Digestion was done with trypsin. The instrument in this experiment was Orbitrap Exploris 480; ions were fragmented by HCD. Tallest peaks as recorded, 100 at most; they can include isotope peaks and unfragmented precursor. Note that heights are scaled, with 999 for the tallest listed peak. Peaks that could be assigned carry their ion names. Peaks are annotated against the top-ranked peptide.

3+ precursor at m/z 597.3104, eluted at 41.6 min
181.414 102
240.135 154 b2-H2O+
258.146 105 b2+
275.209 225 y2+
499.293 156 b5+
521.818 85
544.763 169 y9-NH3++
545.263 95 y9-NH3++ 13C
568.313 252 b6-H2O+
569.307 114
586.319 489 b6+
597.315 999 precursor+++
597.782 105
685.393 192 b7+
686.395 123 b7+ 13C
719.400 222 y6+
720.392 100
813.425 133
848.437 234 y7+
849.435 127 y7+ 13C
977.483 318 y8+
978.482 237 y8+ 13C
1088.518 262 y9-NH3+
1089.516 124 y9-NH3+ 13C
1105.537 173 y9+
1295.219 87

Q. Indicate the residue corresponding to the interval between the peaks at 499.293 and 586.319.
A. The step is 87.026; serine (S) has residue mass 87.032 and matches it.

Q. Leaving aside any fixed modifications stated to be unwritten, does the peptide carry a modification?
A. Nope.

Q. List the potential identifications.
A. KEAAVSVQEESDLEKK (confidence 99%)

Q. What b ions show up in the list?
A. b2, b5, b6 and b7.

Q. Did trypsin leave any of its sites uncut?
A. 2 missed, following K1 and K15.

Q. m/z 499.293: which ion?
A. That's b5+ at m/z 499.293, in other words the first 5 residues (KEAAV), charge 1+.

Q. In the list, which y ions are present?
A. y2, y6, y7, y8 and y9.